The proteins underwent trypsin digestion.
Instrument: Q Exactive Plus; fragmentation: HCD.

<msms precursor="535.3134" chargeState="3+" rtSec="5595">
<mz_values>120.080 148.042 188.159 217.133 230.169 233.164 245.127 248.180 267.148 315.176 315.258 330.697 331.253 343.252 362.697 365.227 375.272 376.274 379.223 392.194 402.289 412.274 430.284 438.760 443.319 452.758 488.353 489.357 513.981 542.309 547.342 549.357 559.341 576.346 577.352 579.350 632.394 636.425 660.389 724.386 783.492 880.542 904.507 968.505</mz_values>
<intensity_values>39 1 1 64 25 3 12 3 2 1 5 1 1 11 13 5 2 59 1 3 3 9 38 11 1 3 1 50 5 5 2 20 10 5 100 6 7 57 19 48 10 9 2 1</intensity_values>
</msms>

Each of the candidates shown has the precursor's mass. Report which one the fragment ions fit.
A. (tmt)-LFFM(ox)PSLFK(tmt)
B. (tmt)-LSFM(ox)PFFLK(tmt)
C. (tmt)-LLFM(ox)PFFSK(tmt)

B
b and y ion matches: 4 for A, 10 for B and 3 for C.

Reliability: 99%
What each peak is: [(120.080, "F immonium"), (217.133, "PF-CO internal"), (230.169, "tag ion"), (245.127, "PF internal"), (315.258, "a1+"), (343.252, "b1+"), (376.274, "y1+"), (392.194, "PFF internal"), (402.289, "a2+"), (412.274, "b2-H2O+"), (430.284, "b2+"), (489.357, "y2+"), (513.981, "precursor-CH4SO+++"), (549.357, "a3+"), (559.341, "b3-H2O+"), (577.352, "b3+"), (636.425, "y3+"), (660.389, "b4-CH4SO+"), (724.386, "b4+"), (783.492, "y4+"), (880.542, "y5+"), (904.507, "b6-CH4SO+"), (968.505, "b6+")]